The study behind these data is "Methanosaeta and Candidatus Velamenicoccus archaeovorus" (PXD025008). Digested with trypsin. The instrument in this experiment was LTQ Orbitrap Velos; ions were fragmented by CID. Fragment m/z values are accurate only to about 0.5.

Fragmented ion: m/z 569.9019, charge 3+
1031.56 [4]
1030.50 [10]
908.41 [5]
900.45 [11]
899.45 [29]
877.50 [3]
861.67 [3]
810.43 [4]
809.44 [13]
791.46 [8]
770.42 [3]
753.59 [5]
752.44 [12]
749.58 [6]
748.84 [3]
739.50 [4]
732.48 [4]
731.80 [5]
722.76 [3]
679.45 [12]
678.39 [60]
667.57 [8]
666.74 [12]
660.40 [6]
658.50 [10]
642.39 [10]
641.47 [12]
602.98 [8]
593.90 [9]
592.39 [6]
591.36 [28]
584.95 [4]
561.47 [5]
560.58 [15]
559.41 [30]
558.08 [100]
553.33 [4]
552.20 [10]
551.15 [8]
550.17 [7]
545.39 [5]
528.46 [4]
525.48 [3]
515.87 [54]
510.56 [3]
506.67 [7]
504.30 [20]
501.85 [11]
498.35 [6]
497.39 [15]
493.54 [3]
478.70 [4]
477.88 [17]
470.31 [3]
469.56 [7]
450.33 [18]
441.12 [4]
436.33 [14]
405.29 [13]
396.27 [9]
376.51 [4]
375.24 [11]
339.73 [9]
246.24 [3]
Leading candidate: DSDRDYFMSSEEAR (confidence 0.99)
Modifications: none; Chemical formula: C69H102N20O29S; Calculated mass: 1706.6842 Da; Mass error: -0.2 ppm; Matched intensity: 54%; Cleavages seen: 7 of 13; Precursor neutral mass: 1706.684 Da; Order not fixed by the main ion series: D1-Y6, A13-R14
Interpreted peaks:
* 246.24 = y2
* 339.73 = y6^2
* 375.24 = y3
* 396.27 = y7-18^2
* 405.29 = y7^2
* 450.33 = b7^2
* 504.30 = y4
* 515.87 = b8^2
* 559.41 = b9^2
* 591.36 = y5
* 592.39 = y5 iso1
* 593.90 = b10-18^2
* 602.98 = b10^2
* 658.50 = b11-18^2
* 660.40 = y6-18
* 678.39 = y6
* 679.45 = y6 iso1
* 731.80 = b12^2
* 752.44 = b6
* 791.46 = y7-18
* 809.44 = y7
* 810.43 = y7 iso1
* 899.45 = b7
* 900.45 = b7 iso1
* 1030.50 = b8
* 1031.56 = b8 iso1